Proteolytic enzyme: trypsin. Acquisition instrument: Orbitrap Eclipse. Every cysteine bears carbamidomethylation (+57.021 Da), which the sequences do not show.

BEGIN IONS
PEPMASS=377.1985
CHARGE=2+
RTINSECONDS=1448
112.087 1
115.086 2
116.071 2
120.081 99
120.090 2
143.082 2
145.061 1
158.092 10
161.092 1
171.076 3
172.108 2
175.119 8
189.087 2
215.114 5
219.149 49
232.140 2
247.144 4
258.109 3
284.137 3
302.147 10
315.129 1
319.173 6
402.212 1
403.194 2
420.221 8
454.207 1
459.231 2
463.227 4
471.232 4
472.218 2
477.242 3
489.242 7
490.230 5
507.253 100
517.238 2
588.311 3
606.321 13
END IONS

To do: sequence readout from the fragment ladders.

From precursor m/z 377.1985 and charge 2+, the neutral mass comes to 752.382 Da.

y series, C-terminal end first, starting from the mass of water plus a proton (19.018):
y1 175.119: +156.101 = R
y2 232.140: +57.021 = G
y3 319.173: +87.033 = S
y4 420.221: +101.048 = T
y5 507.253: +87.032 = S
y6 606.321: +99.068 = V
Between the last y ion and the whole peptide (MH+): 147.07 = F

Peptide match FVSTSGR; calc. mass 752.382 Da.

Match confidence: high
Explained peaks:
112.087,imm(R-NH3)
120.081,imm(F)
145.061,internal-SG
158.092,y1-NH3
161.092,internal-ST-CO
171.076,internal-ST-H2O
175.119,y1
189.087,internal-ST
215.114,y2-NH3
219.149,a2
232.140,y2
247.144,b2
302.147,y3-NH3
319.173,y3
402.212,y4-H2O
403.194,y4-NH3
420.221,y4
489.242,y5-H2O
490.230,y5-NH3
507.253,y5
588.311,y6-H2O
606.321,y6